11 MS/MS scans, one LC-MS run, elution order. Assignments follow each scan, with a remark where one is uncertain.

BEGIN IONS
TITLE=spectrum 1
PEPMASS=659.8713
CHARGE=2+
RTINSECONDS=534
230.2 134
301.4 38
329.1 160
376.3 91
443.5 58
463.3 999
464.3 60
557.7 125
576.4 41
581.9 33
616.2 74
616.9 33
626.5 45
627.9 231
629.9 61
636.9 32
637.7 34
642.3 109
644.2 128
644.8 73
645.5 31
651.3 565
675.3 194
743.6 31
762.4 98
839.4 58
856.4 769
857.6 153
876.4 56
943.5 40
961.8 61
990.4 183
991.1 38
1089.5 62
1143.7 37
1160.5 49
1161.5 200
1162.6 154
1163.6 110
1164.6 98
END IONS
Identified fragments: 376.3: y_1 | 463.3: y_2 | 675.3: y_4 | 762.4: y_5 | 876.4: y_6 | 990.4: y_7 | 329.1: b_1 | 443.5: b_2 | 644.2: b_4 | 856.4: b_6 | 943.5: b_7 | 626.5: b_4-H2O | 839.4: b_6-NH3 | 301.4: a_1 | 616.2: a_4 | 464.3: y_2 iso1
Possible sequences:
1) [+229.1629]-VNNSPDSK[+229.1629] (0.99)

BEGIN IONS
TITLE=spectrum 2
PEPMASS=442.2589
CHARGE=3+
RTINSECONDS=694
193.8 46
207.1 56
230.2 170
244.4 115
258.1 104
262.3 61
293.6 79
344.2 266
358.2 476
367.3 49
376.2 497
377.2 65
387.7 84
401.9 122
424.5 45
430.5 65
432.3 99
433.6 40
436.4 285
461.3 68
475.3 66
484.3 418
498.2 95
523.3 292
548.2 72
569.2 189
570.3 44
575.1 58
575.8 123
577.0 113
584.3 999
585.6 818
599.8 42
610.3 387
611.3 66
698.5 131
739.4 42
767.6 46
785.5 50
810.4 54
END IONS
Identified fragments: 376.2: y_1 | 523.3: y_2 | 262.3: y_2²⁺ | 610.3: y_3 | 739.4: y_4 | 810.4: y_5 | 193.8: b_1²⁺ | 258.1: b_2²⁺ | 293.6: b_3²⁺ | 401.9: b_5²⁺ | 475.3: b_6²⁺ | 461.3: y_6-H2O²⁺ | 498.2: b_2-NH3 | 569.2: b_3-NH3 | 358.2: a_1 or b_4²⁺ | 436.4: precursor-H2O³⁺ | 377.2: y_1 iso1 | 570.3: b_3-NH3 iso1 | 611.3: y_3 iso1
Possible sequences:
1) [+229.1629]-REAESFK[+229.1629] (0.99)

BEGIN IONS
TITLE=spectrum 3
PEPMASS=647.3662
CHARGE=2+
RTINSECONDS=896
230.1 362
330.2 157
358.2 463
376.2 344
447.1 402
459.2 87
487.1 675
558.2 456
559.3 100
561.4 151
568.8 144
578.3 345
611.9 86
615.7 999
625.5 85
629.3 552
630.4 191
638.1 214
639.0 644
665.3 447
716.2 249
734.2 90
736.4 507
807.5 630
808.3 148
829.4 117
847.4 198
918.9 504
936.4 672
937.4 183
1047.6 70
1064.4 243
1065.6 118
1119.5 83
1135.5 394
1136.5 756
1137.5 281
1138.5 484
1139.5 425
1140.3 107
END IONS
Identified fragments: 376.2: y_1 | 447.1: y_2 | 578.3: y_3 | 665.3: y_4 | 736.4: y_5 | 807.5: y_6 | 936.4: y_7 | 358.2: b_1 | 487.1: b_2 | 558.2: b_3 | 629.3: b_4 | 716.2: b_5 | 847.4: b_6 | 829.4: b_6-H2O | 330.2: a_1 | 459.2: a_2 | 638.1: precursor-H2O²⁺ | 559.3: b_3 iso1 | 630.4: b_4 iso1 | 937.4: y_7 iso1
Possible sequences:
1) [+229.1629]-QEAASMAK[+229.1629] (0.99)

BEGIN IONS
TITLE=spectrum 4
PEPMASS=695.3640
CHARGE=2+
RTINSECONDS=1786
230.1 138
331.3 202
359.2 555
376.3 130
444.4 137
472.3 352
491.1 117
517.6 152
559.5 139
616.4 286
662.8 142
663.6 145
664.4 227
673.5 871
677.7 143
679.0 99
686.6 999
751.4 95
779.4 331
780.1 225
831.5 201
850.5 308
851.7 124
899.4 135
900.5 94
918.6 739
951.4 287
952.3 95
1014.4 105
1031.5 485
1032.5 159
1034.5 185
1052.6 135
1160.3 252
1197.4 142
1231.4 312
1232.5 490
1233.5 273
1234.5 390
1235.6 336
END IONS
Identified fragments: 831.5: y_7 | 918.6: y_8 | 1031.5: y_9 | 359.2: b_1 | 472.3: b_2 | 559.5: b_3 | 616.4: b_4 | 779.4: b_5 | 850.5: b_6 | 951.4: b_7 | 1052.6: b_8 | 1014.4: y_9-NH3 | 1034.5: b_8-H2O | 331.3: a_1 | 444.4: a_2 | 751.4: a_5 | 686.6: precursor-H2O²⁺ | 851.7: b_6 iso1 | 952.3: b_7 iso1 | 1032.5: y_9 iso1
Possible sequences:
1) [+229.1629]-EISGYATTYR (0.99)

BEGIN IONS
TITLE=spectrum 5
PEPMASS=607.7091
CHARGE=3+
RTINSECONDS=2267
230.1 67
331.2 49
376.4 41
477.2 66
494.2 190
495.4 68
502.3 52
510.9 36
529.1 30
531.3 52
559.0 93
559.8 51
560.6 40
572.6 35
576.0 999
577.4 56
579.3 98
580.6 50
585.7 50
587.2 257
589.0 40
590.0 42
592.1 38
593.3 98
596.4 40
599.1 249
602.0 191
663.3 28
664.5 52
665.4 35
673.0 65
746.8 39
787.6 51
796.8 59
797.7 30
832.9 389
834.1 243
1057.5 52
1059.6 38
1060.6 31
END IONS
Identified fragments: 376.4: y_1 | 663.3: y_4 | 510.9: y_5²⁺ | 559.0: y_6²⁺ | 331.2: b_1 | 494.2: b_2 | 673.0: b_8²⁺ | 599.1: y_7-H2O²⁺ | 579.3: a_3 | 602.0: precursor-H2O³⁺ | 495.4: b_2 iso1
Possible sequences:
1) [+229.1629]-TYIPPK[+229.1629]GETK[+229.1629] (0.90)

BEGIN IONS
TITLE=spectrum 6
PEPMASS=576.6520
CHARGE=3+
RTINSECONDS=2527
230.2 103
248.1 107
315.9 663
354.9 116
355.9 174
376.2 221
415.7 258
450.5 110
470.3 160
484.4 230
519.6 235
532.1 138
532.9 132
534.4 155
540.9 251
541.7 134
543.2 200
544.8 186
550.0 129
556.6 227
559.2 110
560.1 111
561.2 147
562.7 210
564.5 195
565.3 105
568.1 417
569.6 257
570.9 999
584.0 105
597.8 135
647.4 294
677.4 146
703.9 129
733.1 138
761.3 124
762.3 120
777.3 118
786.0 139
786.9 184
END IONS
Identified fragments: 534.4: y_4 | 761.3: y_6 | 550.0: y_9²⁺ | 315.9: b_3²⁺ | 484.4: b_6²⁺ | 597.8: b_8²⁺ | 703.9: b_10²⁺ | 777.3: b_11²⁺ | 647.4: y_5 or b_9²⁺ | 570.9: precursor-H2O³⁺
Possible sequences:
1) [+229.1629]-REDAEHNLVLFR (0.99)

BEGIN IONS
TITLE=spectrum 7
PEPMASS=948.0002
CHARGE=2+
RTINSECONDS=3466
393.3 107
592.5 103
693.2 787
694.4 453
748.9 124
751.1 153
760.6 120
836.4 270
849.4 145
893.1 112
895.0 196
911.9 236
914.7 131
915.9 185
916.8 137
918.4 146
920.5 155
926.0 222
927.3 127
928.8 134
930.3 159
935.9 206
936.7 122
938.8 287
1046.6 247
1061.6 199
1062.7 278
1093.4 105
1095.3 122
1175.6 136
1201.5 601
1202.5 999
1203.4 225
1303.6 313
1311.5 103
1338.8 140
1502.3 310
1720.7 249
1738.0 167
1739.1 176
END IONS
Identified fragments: no assignments
Possible sequences: none found

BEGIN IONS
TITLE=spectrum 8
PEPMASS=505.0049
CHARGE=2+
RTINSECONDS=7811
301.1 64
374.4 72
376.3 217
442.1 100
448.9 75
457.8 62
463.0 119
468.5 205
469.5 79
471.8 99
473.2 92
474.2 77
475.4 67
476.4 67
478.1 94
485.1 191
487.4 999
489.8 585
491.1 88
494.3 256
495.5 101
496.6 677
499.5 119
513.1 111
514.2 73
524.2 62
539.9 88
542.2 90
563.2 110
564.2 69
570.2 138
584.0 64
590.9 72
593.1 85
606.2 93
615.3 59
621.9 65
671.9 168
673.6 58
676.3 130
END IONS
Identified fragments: no assignments
Possible sequences: unknown

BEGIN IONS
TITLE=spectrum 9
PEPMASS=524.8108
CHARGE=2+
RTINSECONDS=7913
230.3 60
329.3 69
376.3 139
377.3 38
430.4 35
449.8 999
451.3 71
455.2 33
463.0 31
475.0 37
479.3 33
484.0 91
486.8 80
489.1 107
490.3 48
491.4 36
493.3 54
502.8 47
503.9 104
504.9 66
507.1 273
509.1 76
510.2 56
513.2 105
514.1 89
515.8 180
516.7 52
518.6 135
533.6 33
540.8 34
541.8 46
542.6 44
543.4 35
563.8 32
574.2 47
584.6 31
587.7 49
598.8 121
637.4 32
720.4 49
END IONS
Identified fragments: no assignments
Possible sequences: no confident match

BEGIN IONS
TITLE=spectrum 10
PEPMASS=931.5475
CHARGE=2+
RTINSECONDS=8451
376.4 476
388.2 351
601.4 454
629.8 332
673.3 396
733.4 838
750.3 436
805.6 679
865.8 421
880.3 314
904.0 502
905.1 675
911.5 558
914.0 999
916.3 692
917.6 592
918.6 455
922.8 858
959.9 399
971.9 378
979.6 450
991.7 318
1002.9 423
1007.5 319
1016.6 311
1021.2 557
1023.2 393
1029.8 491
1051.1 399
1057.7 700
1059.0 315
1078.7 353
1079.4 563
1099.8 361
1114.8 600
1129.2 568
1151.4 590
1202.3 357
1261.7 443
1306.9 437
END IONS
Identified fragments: 376.4: y_1 | 733.4: y_4 | 1057.7: y_7 | 1114.8: y_8 | 1261.7: y_9 | 601.4: b_3 | 805.6: b_5 | 922.8: precursor-H2O²⁺
Possible sequences:
1) [+229.1629]-EEIFGPVQPLFK[+229.1629] (0.50)

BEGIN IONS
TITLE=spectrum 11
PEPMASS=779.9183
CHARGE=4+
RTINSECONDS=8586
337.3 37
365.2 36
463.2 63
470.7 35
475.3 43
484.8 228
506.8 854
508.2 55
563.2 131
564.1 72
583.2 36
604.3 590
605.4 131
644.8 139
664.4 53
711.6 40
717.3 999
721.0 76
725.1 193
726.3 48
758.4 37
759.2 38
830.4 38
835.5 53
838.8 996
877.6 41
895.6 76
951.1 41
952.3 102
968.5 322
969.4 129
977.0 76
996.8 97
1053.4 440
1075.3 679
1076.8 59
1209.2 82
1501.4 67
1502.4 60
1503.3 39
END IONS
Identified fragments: 463.2: y_2 | 664.4: y_4 | 506.8: y_7²⁺ | 563.2: y_8²⁺ | 644.8: y_9²⁺ | 725.1: y_10²⁺ | 838.8: y_12²⁺ | 895.6: y_13²⁺ | 977.0: y_14²⁺ | 1075.3: y_16²⁺ | 717.3: y_16³⁺ | 604.3: b_4 | 968.5: b_8 | 484.8: b_8²⁺ | 721.0: b_12²⁺ | 996.8: b_16²⁺ | 1053.4: b_17²⁺ | 605.4: b_4 iso1 | 969.4: b_8 iso1
Possible sequences:
1) [+229.1629]-SSTVPPGLPVYLDLC[+57.0215]YIPNHSNSK[+229.1629] (0.90)

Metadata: The study covers Homo sapiens and Mus musculus. Conditions of this sample: material: hippocampus; tmt channels: Ubqln2 knockout and wild type littermates mixed; method: TMT10-plex SPS-MS3, Orbitrap Fusion; fraction: 2. Enzyme: trypsin. Fragmentation type: CID. Low-resolution MS/MS; allow 0.5 m/z on fragment masses.